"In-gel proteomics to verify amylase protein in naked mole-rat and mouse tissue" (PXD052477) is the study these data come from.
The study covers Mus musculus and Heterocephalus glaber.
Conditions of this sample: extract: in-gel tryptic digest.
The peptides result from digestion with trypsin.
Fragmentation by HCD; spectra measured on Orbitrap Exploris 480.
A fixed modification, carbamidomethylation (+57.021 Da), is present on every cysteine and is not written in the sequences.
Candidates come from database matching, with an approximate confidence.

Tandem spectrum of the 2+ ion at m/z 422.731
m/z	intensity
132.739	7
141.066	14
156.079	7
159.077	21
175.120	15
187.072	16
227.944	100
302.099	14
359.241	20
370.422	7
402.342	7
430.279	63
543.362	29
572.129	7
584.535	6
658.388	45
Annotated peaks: 175.120 y1 +R | 359.241 y3 +AL | 430.279 y4 +A | 543.362 y5 +L | 658.388 y6 +D | 187.072 b2 +GE | 302.099 b3 +D | 159.077 a2
Candidate: GEDLAALR
Confidence: 99%
Mods: none; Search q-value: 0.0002; Precursor neutral mass: 843.447 Da